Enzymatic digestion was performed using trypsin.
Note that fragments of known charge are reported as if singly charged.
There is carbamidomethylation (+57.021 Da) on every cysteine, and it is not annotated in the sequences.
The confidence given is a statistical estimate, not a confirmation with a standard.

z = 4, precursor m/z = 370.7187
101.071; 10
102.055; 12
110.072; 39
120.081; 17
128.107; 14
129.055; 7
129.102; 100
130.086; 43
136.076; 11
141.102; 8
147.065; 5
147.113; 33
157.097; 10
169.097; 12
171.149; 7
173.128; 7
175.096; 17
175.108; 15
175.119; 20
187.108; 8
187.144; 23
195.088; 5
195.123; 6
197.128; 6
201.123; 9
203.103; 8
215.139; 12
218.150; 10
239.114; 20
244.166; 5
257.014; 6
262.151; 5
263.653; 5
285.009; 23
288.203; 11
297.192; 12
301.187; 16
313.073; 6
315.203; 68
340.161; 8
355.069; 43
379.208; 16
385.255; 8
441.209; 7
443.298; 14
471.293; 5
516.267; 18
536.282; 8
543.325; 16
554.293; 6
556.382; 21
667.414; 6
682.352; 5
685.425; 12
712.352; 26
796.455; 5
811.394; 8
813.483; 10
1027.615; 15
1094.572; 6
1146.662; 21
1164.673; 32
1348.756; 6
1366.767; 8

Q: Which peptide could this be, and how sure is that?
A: ITTHTLQELKPAK (prob. 99%)

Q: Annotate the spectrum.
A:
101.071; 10 imm(Q)
102.055; 12 imm(E)
110.072; 39 imm(H)
120.081; 17 ?
128.107; 14 ?
129.055; 7 ?
129.102; 100 y1-H2O
130.086; 43 y1-NH3
136.076; 11 ?
141.102; 8 internal PA-CO
147.065; 5 ?
147.113; 33 y1
157.097; 10 ?
169.097; 12 internal PA
171.149; 7 ?
173.128; 7 ?
175.096; 17 ?
175.108; 15 internal TT-CO
175.119; 20 ?
187.108; 8 ?
187.144; 23 a2
195.088; 5 ?
195.123; 6 ?
197.128; 6 b2-H2O
201.123; 9 y2-NH3
203.103; 8 internal TT
215.139; 12 b2
218.150; 10 y2
239.114; 20 internal TH
244.166; 5 ?
257.014; 6 ?
262.151; 5 ?
263.653; 5 ?
285.009; 23 ?
288.203; 11 ?
297.192; 12 y3-H2O
301.187; 16 ?
313.073; 6 ?
315.203; 68 y3
340.161; 8 internal TTH
355.069; 43 ?
379.208; 16 ?
385.255; 8 ?
441.209; 7 internal TTHT
443.298; 14 y4
471.293; 5 ?
516.267; 18 ?
536.282; 8 b5-H2O
543.325; 16 ?
554.293; 6 b5
556.382; 21 y5
667.414; 6 y6-H2O
682.352; 5 ?
685.425; 12 y6
712.352; 26 ?
796.455; 5 y7-NH3
811.394; 8 ?
813.483; 10 y7
1027.615; 15 y9
1094.572; 6 ?
1146.662; 21 y10-H2O
1164.673; 32 y10
1348.756; 6 y12-H2O
1366.767; 8 y12

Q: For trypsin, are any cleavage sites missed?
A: Missed cleavages: none.

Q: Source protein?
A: ERBB-3 BINDING PROTEIN 1 (LOC104237038, A0A1U7XEV9, Nicotiana sylvestris), residues 329 to 341.

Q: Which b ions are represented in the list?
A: b2 and b5.